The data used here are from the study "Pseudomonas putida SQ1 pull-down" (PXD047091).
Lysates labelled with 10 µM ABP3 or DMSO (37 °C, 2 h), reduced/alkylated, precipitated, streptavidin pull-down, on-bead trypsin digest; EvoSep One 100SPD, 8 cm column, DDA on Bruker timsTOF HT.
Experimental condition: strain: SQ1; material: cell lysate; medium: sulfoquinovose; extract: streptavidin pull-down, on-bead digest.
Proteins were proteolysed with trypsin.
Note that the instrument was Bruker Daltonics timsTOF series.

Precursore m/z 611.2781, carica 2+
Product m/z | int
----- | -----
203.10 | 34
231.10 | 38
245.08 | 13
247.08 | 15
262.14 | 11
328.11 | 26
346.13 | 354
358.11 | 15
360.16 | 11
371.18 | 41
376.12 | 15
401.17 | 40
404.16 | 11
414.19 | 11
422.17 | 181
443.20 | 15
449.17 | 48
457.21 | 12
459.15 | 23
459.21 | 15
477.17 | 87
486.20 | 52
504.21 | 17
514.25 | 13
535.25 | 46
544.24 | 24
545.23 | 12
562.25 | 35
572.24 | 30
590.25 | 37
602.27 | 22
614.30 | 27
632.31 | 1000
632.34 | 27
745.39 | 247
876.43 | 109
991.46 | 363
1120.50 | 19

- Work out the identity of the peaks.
  y2 262.14
y3 422.17
y4 535.25
y5 632.31
y6 745.39
y7 876.43
y8 991.46
y9 1120.50
b2 231.10
b3 346.13
b4 477.17
b5 590.25
y3-H2O 404.16
y5-H2O 614.30
b3-H2O 328.11
b4-H2O 459.15
b5-H2O 572.24
a2 203.10
a4 449.17
a5 562.25
precursor-H2O++ 602.27
int. ED 245.08
int. DM 247.08
int. EDM-H2O 358.11
int. DML 360.16
int. PIC(cam) 371.18
int. EDM 376.12
int. DMLP 457.21
int. PIC(cam)D 486.20

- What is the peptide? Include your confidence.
  TEDMLPIC(cam)DK - firm, 99%

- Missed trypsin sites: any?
  No missed cleavages.

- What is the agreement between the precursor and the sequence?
  From the calculated m/z, 611.2781, an error of -0.1 ppm follows.

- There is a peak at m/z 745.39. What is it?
  m/z 745.39 is labelled y6, which refers to the last 6 residues (LPICDK), charge 1+.